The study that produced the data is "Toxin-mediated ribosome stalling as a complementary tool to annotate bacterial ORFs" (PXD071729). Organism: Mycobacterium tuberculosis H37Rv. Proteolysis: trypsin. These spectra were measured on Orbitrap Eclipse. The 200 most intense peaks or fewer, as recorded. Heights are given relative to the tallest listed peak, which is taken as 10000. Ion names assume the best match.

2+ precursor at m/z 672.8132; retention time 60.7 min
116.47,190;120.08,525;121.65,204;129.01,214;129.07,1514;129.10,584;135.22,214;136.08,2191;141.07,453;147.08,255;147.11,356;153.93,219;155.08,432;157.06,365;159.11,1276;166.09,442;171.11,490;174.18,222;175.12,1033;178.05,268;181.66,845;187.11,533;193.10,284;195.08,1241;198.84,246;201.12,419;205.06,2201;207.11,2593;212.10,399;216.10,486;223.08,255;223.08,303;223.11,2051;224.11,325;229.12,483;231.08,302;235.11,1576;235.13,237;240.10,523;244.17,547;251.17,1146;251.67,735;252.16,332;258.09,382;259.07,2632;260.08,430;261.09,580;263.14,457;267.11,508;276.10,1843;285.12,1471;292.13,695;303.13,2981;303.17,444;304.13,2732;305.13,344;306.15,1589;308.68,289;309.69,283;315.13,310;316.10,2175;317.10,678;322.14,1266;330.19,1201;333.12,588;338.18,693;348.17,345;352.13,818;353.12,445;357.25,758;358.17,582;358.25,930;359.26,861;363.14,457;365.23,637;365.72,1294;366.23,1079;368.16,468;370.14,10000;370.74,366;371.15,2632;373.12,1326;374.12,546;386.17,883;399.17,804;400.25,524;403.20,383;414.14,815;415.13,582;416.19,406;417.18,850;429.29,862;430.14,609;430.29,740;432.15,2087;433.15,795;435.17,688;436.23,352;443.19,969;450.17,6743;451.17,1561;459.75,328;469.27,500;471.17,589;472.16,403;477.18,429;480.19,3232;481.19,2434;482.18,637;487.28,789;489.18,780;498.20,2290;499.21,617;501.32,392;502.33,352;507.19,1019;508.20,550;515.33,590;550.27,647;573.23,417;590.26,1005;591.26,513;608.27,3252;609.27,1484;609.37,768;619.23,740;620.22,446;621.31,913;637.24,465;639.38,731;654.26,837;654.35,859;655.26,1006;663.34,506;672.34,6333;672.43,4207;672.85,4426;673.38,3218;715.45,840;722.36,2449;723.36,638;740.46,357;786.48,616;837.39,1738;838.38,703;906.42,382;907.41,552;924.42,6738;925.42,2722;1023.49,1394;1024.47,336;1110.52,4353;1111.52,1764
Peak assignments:
175.12 y1
436.23 y3
550.27 y4
621.31 y5
722.36 y6
837.39 y7
924.42 y8
1023.49 y9
1110.52 y10
235.11 b2
322.14 b3
348.17 y2-17
906.42 y8-18
304.13 b3-18
403.20 b4-18
207.11 a2
358.17 int(TANA)
136.08 imm(Y)
305.13 b3-18 M+1
838.38 y7 M+1
925.42 y8 M+1
1111.52 y10 M+1
First choice: AYSVSDTANAW[Trp->Kynurenin]R [high]
Modified residues: oxidation to kynurenine on W11; Formula: C57H85N17O21; Theoretical neutral mass: 1343.6106 Da; Precursor mass error: +0.9 ppm; Backbone bonds with an ion: 9 of 11; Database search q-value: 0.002; Protein: Putative oxidoreductase Rv1856c (Rv1856c, P9WGQ1)